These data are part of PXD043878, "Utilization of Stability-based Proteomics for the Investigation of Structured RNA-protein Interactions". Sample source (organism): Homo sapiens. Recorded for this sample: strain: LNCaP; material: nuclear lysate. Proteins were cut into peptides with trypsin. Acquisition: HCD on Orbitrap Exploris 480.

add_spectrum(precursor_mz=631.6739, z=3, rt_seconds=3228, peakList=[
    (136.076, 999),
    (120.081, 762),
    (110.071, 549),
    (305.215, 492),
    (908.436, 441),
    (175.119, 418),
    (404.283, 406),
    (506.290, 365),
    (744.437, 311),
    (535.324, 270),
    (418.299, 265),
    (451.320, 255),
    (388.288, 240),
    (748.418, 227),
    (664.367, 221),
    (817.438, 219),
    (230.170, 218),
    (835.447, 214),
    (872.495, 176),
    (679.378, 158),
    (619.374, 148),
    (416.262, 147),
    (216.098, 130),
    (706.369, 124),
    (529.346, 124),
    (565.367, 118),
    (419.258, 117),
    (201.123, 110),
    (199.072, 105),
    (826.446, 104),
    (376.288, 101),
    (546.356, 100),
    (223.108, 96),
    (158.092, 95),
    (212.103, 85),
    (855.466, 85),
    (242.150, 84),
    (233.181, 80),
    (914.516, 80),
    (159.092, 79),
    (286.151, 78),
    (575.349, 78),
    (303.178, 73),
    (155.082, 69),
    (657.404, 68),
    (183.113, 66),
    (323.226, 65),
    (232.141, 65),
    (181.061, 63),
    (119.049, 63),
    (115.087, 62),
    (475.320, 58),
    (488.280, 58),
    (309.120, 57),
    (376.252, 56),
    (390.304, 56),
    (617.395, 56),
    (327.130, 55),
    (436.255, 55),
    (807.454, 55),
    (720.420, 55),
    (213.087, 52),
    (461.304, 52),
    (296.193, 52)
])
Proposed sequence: [+304.2071]-VMEEDLQSQLLQR
Estimated probability: 99%
Other contenders: none found
Formula: C74[13C]7H138N20[15N]2O27S | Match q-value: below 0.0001 | Protein match: 8-oxo-dGDP phosphatase NUDT18 (NUDT18, Q6ZVK8) | Precursor neutral mass: 1892.000 Da | Residues the ladder does not order: E4-D5
Fragment ions: 175.119 y1 +R | 303.178 y2 +Q | 416.262 y3 +L | 529.346 y4 +L | 657.404 y5 +Q | 744.437 y6 +S | 872.495 y7 +Q | 404.283 b1 +[+304.2071]-V | 535.324 b2 +M | 664.367 b3 +E | 908.436 b5 +ED | 158.092 y1-NH3 | 286.151 y2-NH3 | 855.466 y7-NH3 | 376.288 a1 | 305.215 tag ion